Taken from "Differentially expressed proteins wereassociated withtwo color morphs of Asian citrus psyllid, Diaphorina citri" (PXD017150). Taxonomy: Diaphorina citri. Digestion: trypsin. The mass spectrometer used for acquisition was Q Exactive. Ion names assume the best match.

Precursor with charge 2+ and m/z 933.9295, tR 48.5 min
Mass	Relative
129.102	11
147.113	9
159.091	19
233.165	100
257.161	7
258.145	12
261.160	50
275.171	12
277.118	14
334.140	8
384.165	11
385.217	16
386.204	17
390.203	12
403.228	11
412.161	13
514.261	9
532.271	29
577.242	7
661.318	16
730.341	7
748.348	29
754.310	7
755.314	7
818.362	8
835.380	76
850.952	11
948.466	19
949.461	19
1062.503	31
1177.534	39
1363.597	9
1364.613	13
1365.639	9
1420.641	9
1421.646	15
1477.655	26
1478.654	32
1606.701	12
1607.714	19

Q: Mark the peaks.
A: y1 +K 147.113, y2 +Q 275.171, y3 +Q 403.228, y4 +E 532.271, y5 +E 661.318, y6 +S 748.348, y7 +S 835.380, y8 +L 948.466, y9 +N 1062.503, y10 +D 1177.534, y11 +W 1363.597, y12 +G 1420.641, y13 +G 1477.655, y14 +E 1606.701, b2 +LF 261.160, b3 +E 390.203, y1-H2O 129.102, y2-H2O 257.161, y2-NH3 258.145, y3-H2O 385.217, y3-NH3 386.204, y4-H2O 514.261, y6-H2O 730.341, y7-NH3 818.362, a2 233.165, internal FE 277.118, internal FEG 334.140, W immonium 159.091, y8 M+1 949.461, y12 M+1 1421.646, y13 M+1 1478.654, y14 M+1 1607.714

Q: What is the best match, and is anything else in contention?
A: LFEGGWDNLSSEEQQK - 99%

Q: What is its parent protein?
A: Troponin T isoform X5 (LOC103514096, A0A3Q0J3F5), residues 280 to 295.

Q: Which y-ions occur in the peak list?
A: y1, y2, y3, y4, y5, y6, y7, y8, y9, y10, y11, y12, y13 and y14.